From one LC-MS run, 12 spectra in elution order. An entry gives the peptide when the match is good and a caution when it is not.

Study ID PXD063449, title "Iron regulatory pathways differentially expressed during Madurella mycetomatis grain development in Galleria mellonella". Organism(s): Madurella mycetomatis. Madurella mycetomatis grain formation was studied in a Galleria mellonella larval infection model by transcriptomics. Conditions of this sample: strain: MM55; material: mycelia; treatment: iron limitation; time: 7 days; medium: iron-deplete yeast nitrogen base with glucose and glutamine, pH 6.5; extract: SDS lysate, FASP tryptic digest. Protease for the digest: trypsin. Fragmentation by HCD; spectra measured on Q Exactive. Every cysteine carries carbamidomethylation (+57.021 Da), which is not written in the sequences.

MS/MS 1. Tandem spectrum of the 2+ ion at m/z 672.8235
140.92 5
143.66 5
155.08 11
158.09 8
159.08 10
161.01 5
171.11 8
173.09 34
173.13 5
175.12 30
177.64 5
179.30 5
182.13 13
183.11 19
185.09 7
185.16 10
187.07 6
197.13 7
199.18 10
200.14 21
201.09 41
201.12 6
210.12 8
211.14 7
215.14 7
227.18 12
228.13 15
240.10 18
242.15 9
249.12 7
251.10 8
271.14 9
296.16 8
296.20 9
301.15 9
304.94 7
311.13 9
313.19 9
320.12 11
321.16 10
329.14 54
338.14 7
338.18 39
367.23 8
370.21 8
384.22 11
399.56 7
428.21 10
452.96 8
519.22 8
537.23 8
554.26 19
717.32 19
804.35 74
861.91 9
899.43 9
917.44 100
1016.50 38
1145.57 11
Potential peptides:
- AEQVISYSEYR (confident)
PTMs: none
Monoisotopic mass: 1343.6357 Da
Error: -2.5 ppm
Matched intensity: 66%
Protein match: Nucleolar protein 58 (MMYC01_210313, A0A175VP80)
Protein positions: 205-215
Order not shown by the fragments: A1-E2, S8-E9
Annotated peaks:
- 917.44: y7
- 804.35: y6
- 329.14: b3
- 201.09: b2
- 338.18: y2
- 1016.50: y8
- 173.09: a2
- 175.12: y1
- 200.14: internal QV-CO
- 554.26: y4
- 717.32: y5
- 183.11: internal IS-H2O
- 228.13: internal QV
- 321.16: y2-NH3
- 428.21: b4
- 899.43: y7-H2O
- 301.15: a3
- 311.13: b3-H2O
- 537.23: y4-NH3
- 251.10: internal SY
- 158.09: y1-NH3
- 201.12: internal IS
- 173.13: internal IS-CO

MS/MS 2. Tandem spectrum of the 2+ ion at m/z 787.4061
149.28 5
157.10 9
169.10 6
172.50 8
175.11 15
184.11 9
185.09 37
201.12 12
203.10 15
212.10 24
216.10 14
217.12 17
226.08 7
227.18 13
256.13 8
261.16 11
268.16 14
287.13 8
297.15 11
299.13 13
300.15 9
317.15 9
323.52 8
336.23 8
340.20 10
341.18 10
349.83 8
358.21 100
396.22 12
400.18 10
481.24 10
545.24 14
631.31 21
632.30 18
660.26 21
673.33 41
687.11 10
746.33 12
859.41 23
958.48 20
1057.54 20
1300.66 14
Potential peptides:
- TTAGSVVVIDASDPNK (confident)
PTMs: none
Monoisotopic mass: 1572.7995 Da
Error: -1.2 ppm
Matched intensity: 59%
Protein match: Eukaryotic translation initiation factor 3 subunit J (HCR1, A0A175WCU8)
Protein positions: 144-159
Order not shown by the fragments: G4-V6, A11-D13, N15-K16
Annotated peaks:
- 358.21: y3
- 185.09: b2-H2O
- 212.10: internal PN
- 859.41: y8
- 631.31: y6
- 1057.54: y10
- 958.48: y9
- 175.11: a2
- 203.10: b2
- 216.10: internal AGS
- 1300.66: y13
- 746.33: y7
- 261.16: y2
- 400.18: b5-H2O
- 340.20: y3-H2O
- 341.18: y3-NH3
- 184.11: internal PN-CO
- 317.15: internal TAGS
- 300.15: internal IDA
- 256.13: b3-H2O

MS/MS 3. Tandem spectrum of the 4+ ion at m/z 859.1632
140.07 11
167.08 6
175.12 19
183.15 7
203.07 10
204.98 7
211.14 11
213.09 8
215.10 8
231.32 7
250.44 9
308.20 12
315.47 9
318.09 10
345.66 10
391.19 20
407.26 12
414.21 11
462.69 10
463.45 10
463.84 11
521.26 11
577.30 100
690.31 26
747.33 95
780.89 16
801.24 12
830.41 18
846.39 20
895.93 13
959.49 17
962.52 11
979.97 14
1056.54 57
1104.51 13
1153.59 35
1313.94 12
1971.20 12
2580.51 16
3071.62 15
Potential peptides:
- ETPAEERPGPKPASVEDVSDDAPPLVGPSDSER at M+3 (fairly confident)
PTMs: none
Monoisotopic mass: 3429.6172 Da
Matched intensity: 67%
Protein match: Next to BRCA1 gene 1 protein (MMYC01_202256, A0A175WAK3)
Protein positions: 98-130
Order not shown by the fragments: E1-D17, V18-A22, P28-D30, S31-E32
Annotated peaks:
- 577.30: y11²⁺
- 747.33: y7
- 1056.54: y10
- 1153.59: y11
- 690.31: y6
- 846.39: y8
- 391.19: y3
- 175.12: y1
- 959.49: y9
- 895.93: b17²⁺
- 308.20: internal PPL
- 407.26: internal PPLV
- 211.14: internal PL
- 318.09: internal SDD
- 203.07: internal SD
- 345.66: y6²⁺
- 213.09: b2-H2O
- 215.10: internal DV
- 183.15: internal PL-CO

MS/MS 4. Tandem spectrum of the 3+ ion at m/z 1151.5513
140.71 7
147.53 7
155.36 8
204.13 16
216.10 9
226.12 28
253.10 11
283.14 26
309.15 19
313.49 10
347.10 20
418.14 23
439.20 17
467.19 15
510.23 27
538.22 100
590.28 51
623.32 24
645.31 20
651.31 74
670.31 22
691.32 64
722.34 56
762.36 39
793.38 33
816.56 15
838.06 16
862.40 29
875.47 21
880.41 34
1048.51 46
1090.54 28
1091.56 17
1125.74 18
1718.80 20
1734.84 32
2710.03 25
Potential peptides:
- DVDHAIAASPAPQTTNQPGQSFQSQLATGAEEGK at M+1 (leaning)
- DVDHAIAASPAPQTTN[+0.9840]QPGQSFQSQLATGAEEGK (doubtful)
Deamidation and a 13C precursor both add about 1 Da.
Protein match: Trehalose-phosphatase (MMYC01_201933, A0A175WCT4)
Protein positions: 67-100
Annotated peaks for the first candidate:
- 538.22: b5
- 651.31: b6
- 691.32: y7
- 722.34: b7
- 590.28: y6
- 1048.51: b11
- 762.36: y8
- 880.41: b9
- 793.38: b8
- 1734.84: y17
- 862.40: b9-H2O
- 226.12: internal PQ
- 1090.54: y11
- 510.23: a5
- 283.14: internal QPG
- 670.31: internal PQTTNQ
- 439.20: a4
- 204.13: y2
- 467.19: b4
- 216.10: internal TN

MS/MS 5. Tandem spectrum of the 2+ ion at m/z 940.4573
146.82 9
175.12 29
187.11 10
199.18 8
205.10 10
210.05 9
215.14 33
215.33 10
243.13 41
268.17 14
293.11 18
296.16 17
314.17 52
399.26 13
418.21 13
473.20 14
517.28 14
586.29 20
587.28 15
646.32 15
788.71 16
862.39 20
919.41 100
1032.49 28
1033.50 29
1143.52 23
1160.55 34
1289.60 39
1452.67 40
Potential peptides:
- ELALYEQLGSEEVNER at M+1 (confident)
PTMs: none
Monoisotopic mass: 1877.9007 Da
Matched intensity: 79%
Protein match: DNA polymerase V (MMYC01_202933, A0A175WB89)
Protein positions: 59-74
Order not shown by the fragments: E1-L2, S10-E11, N14-E15
Annotated peaks:
- 919.41: y8
- 314.17: b3
- 243.13: b2
- 1452.67: y12
- 1289.60: y11
- 1160.55: y10
- 215.14: a2
- 175.12: y1
- 1033.50: y9 13C
- 1032.49: y9
- 1143.52: y10-NH3
- 862.39: y7
- 293.11: internal YE
- 296.16: b3-H2O
- 646.32: y5
- 517.28: y4
- 418.21: y3

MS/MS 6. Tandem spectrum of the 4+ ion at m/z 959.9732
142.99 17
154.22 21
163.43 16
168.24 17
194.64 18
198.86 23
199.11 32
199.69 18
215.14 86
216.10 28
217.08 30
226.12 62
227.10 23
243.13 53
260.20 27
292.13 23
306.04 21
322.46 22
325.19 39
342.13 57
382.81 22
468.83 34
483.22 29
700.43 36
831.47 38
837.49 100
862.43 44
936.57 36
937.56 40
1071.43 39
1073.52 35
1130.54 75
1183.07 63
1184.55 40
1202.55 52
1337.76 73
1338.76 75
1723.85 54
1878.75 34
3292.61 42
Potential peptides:
- IEEDDTEKELLTDQPEDSSPQVNTSVVHAGAAGLLK at M+1 (tentative)
Annotated peaks:
- 837.49: y9
- 215.14: a2
- 1338.76: y14 13C
- 1337.76: y14
- 342.13: internal PED
- 1723.85: y33-H2O²⁺
- 243.13: b2
- 1202.55: b10
- 1184.55: b10-H2O
- 325.19: internal PQV
- 1071.43: b9-H2O
- 831.47: y17²⁺
- 700.43: y8
- 936.57: y10
- 260.20: y2

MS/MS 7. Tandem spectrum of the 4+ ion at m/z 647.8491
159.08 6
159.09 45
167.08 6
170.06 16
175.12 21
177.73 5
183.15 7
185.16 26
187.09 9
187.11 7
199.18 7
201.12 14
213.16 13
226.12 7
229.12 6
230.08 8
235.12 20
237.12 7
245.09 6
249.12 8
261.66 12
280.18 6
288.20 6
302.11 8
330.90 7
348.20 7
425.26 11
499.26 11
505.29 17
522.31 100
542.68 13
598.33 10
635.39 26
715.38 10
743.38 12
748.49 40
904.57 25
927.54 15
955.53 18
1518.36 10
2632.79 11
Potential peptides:
- VLDNRPLFWQEGNDGVLLPHLR (confident)
PTMs: none
Monoisotopic mass: 2587.3659 Da
Error: +0.5 ppm
Matched intensity: 75%
Protein match: Translation machinery-associated protein 20 (MMYC01_208069, A0A175VU46)
Protein positions: 60-81
Order not shown by the fragments: V1-L2, D3-R5, L7-F8, W9-D14, G15-V16
Annotated peaks:
- 522.31: y4
- 159.09: immonium W
- 748.49: y6
- 635.39: y5
- 185.16: a2
- 904.57: y8
- 175.12: y1
- 235.12: internal PH
- 955.53: b8
- 505.29: y4-NH3
- 927.54: a8
- 201.12: internal LD-CO
- 213.16: b2
- 261.66: y4²⁺
- 425.26: y3
- 499.26: internal LDNR
- 715.38: y13-H2O²⁺
- 598.33: b5
- 230.08: internal DN
- 348.20: b6²⁺
- 288.20: y2
- 229.12: internal LD

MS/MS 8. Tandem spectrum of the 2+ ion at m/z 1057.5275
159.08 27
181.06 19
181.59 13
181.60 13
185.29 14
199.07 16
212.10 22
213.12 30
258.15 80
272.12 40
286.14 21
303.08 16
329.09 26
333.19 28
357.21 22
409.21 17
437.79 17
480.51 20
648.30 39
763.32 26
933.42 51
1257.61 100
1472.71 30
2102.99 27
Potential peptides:
- SAVVGDLSQPNLGIDEDAWK (fairly confident)
PTMs: none
Monoisotopic mass: 2113.0328 Da
Error: +3.6 ppm
Matched intensity: 68%
Protein match: Alpha-aminoadipate reductase (MMYC01_203516, A0A175W7A4)
Protein positions: 817-836
Order not shown by the fragments: S1-A2, G5-L7, S8-Q9, P10-L12, G13-I14, E16-A18, W19-K20
Annotated peaks:
- 1257.61: y11
- 258.15: b3
- 933.42: y8
- 272.12: internal VGD
- 648.30: y5
- 1472.71: y13
- 333.19: y2
- 159.08: b2
- 763.32: y6
- 357.21: b4
- 212.10: internal PN
- 286.14: internal GDL

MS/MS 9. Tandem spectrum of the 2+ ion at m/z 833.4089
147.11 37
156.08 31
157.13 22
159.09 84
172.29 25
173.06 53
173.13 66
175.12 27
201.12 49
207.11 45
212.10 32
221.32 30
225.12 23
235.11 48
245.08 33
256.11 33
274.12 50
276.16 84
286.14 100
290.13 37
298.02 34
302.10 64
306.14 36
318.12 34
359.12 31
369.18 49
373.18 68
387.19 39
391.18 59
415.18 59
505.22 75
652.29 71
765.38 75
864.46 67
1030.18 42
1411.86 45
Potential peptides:
- IGDELSWVLFNDEK at M+1 (fairly confident)
PTMs: none
Monoisotopic mass: 1663.8094 Da
Matched intensity: 68%
Protein match: Ubiquitin carboxyl-terminal hydrolase (MMYC01_202179, A0A175WBD4)
Protein positions: 747-760
Order not shown by the fragments: I1-D3, L5-W7
Annotated peaks:
- 286.14: b3
- 159.09: immonium W
- 276.16: y2
- 505.22: y4
- 765.38: y6
- 652.29: y5
- 373.18: internal SWV
- 864.46: y7
- 173.13: internal LS-CO
- 302.10: internal GDE
- 391.18: y3
- 415.18: b4
- 173.06: internal GD
- 274.12: internal SW
- 201.12: internal LS
- 387.19: a4
- 147.11: y1
- 256.11: internal SW-H2O
- 245.08: internal DE
- 359.12: internal NDE

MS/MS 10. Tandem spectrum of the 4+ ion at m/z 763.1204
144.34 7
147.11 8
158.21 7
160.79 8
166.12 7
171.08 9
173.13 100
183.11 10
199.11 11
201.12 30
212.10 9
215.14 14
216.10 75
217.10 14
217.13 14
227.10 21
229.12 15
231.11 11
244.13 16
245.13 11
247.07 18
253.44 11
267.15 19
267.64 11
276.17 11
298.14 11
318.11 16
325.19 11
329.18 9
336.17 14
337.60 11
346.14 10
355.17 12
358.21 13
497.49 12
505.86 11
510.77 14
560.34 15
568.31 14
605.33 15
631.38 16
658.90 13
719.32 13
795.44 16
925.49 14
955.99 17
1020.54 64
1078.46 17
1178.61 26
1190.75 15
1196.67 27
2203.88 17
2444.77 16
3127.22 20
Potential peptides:
- SLDSYEFKDTFLEFFSAPEYAGLKDK at M+2 (tentative)
Annotated peaks:
- 173.13: a2
- 1020.54: y9
- 201.12: b2
- 1178.61: y11
- 244.13: y2-H2O
- 631.38: y6
- 560.34: y5
- 510.77: y9²⁺
- 298.14: b3-H2O
- 183.11: b2-H2O
- 147.11: y1

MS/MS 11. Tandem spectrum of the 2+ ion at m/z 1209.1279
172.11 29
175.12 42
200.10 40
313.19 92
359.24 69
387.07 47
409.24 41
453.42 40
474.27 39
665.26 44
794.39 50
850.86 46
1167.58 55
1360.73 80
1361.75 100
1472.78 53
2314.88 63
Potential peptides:
- QAILVDDGDQPVTFTLIDDLAR at M+2 (fairly confident)
PTMs: none
Monoisotopic mass: 2414.2329 Da
Matched intensity: 57%
Protein match: Bifunctional pinoresinol-lariciresinol reductase 2 (MMYC01_201605, A0A175WBQ4)
Protein positions: 172-193
Order not shown by the fragments: Q1-A2, L4-Q10, P11-D18, L20-A21
Annotated peaks:
- 1361.75: y12 13C
- 313.19: b3
- 1360.73: y12
- 359.24: y3
- 175.12: y1
- 409.24: b4-NH3
- 200.10: b2
- 474.27: y4
- 172.11: a2

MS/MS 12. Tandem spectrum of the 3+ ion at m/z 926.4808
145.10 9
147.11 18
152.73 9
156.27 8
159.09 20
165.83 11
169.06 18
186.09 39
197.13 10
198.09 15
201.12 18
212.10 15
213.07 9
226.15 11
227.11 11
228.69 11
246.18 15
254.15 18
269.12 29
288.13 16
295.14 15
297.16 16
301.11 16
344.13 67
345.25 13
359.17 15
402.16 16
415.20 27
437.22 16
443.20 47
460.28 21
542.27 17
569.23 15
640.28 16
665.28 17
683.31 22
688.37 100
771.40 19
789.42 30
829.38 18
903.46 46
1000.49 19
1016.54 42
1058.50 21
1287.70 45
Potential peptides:
- GQTANDIFAGTVGGTVGTILNTPMDVVK at M+1 (fairly confident)
PTMs: none
Monoisotopic mass: 2775.4113 Da
Matched intensity: 69%
Protein match: Putative mitochondrial 2-oxodicarboxylate carrier (MMYC01_207535, A0A175VXQ0)
Protein positions: 203-230
Order not shown by the fragments: G1-Q2, T3-V16, G17-I19, P23-M24
Annotated peaks:
- 688.37: y6
- 344.13: internal PMD
- 443.20: internal PMDV
- 903.46: y8
- 1287.70: y12
- 1016.54: y9
- 186.09: b2
- 789.42: y7
- 269.12: b3-H2O
- 683.31: b7-NH3
- 460.28: y4
- 1058.50: b11-H2O
- 771.40: y7-H2O
- 169.06: b2-NH3
- 829.38: b8-H2O
- 201.12: internal TV
- 147.11: y1
- 542.27: internal PMDVV
- 301.11: internal AND
- 402.16: internal TAND
- 569.23: b6-H2O
- 246.18: y2
- 345.25: y3